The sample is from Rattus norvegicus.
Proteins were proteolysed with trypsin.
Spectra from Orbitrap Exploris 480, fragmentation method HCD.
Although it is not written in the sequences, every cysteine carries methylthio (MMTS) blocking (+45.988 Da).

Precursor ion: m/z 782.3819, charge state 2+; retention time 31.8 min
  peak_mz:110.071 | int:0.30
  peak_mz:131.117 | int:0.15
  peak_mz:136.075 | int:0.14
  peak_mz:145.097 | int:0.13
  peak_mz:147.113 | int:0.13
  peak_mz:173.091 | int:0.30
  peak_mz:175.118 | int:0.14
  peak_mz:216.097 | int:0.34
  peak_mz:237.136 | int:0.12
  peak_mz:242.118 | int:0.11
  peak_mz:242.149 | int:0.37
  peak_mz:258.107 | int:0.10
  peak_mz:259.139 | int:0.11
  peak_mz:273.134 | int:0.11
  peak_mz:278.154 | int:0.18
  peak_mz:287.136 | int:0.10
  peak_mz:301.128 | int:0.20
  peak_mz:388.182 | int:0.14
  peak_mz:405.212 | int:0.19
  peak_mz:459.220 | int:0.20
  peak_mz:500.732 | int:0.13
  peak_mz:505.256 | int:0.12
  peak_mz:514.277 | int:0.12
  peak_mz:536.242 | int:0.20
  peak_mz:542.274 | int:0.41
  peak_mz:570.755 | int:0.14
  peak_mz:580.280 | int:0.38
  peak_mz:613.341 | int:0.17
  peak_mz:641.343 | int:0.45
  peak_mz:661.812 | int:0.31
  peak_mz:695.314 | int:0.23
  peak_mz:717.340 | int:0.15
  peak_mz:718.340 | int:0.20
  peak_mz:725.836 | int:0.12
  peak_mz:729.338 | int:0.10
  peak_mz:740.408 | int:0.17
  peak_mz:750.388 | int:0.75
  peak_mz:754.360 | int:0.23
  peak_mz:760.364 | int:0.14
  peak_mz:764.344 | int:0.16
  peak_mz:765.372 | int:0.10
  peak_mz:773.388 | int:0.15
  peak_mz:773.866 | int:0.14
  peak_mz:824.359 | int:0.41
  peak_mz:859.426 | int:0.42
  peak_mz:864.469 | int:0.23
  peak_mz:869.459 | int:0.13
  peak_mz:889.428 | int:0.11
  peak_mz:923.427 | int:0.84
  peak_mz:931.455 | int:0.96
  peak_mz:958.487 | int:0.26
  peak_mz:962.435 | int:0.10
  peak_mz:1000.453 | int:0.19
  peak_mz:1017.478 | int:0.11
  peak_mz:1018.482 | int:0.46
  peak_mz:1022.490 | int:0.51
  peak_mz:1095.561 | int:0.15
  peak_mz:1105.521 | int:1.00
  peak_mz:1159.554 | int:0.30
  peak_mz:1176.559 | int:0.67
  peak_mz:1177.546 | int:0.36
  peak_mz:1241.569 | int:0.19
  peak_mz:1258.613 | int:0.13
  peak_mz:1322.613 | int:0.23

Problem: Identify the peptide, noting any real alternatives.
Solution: IQYHVVETGSM[Oxidation]GAR
Confidence: 99%

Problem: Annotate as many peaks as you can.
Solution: 110.071 [imm(H)]; 136.075 [imm(Y)]; 175.118 [y1]; 242.149 [b2]; 388.182 [b3-NH3]; 405.212 [b3]; 505.256 [b9-H2O 2+]; 514.277 [a4]; 542.274 [b4]; 580.280 [y11 2+]; 613.341 [a5]; 641.343 [b5]; 661.812 [y12 2+]; 695.314 [y7]; 725.836 [y13 2+]; 740.408 [b6]; 750.388 [prec-CH4SO 2+]; 760.364 [y8-CH4SO]; 773.388 [prec-H2O 2+]; 773.866 [prec-NH3 2+]; 824.359 [y8]; 859.426 [y9-CH4SO]; 869.459 [b7]; 923.427 [y9]; 1022.490 [y10]; 1095.561 [y11-CH4SO]; 1159.554 [y11]; 1258.613 [y12-CH4SO]; 1322.613 [y12]

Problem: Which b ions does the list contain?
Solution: b2, b3, b4, b5, b6 and b7.

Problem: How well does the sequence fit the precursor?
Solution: By calculation the m/z is 782.3828, which means an error of -1.2 ppm.

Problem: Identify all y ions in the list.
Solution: y1, y7, y8, y9, y10, y11, y12 and y13.